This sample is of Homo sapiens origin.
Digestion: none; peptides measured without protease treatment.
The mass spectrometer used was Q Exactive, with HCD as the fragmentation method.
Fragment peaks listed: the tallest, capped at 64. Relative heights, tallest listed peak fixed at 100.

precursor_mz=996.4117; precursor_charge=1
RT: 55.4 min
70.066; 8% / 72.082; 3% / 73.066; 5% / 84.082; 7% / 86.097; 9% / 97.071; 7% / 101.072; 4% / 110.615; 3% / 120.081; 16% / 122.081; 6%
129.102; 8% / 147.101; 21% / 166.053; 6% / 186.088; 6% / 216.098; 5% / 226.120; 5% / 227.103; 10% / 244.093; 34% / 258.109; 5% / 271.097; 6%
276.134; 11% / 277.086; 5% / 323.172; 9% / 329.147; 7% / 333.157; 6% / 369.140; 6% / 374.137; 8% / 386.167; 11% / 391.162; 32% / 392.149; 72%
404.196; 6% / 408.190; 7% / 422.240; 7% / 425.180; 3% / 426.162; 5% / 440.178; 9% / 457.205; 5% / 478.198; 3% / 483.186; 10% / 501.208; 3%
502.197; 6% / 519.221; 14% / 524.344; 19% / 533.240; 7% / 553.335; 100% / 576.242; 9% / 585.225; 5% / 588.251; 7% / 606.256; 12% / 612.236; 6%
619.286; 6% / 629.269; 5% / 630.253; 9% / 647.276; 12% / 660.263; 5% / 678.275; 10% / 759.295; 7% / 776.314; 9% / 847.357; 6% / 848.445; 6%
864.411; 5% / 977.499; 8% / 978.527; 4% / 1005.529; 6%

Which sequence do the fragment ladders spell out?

Precursor m/z = 996.4117, charge = 1+, neutral mass = 995.404 Da.

b series, N-terminal residue first, counted from a proton (1.007):
b2 244.093: +243.086 = a gap, perhaps D + Q, or E + N, or G + W
b3 391.162: +147.069 = F
b4 519.221: +128.059 = Q
b5 576.242: +57.021 = G
b6 647.276: +71.034 = A
b7 776.314: +129.038 = E
b8 847.357: +71.043 = A
MH+ less water exceeds the last b ion by 131.04, corresponding to M

Together the steps give [gap 243.086]FQGAEAM, with each open stretch written as its mass.

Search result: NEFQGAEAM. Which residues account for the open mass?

NE accounts for the 243.086 gap (calc. 243.086).
The whole peptide comes to 995.402 Da, against 995.404 measured.

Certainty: almost certain
Matched peaks:
101.07 Q immonium
120.08 F immonium
216.10 a(2)
244.09 b(2)
258.11 internal GAE
329.15 internal GAEA
333.16 internal FQG
386.17 internal QGAE
391.16 b(3)
404.20 internal FQGA
478.20 y(5)
501.21 b(4)-H2O
502.20 b(4)-NH3
519.22 b(4)
576.24 b(5)
588.25 y(6)-H2O
606.26 y(6)
619.29 a(6)
629.27 b(6)-H2O
630.25 b(6)-NH3
647.28 b(6)
759.30 b(7)-NH3
776.31 b(7)
847.36 b(8)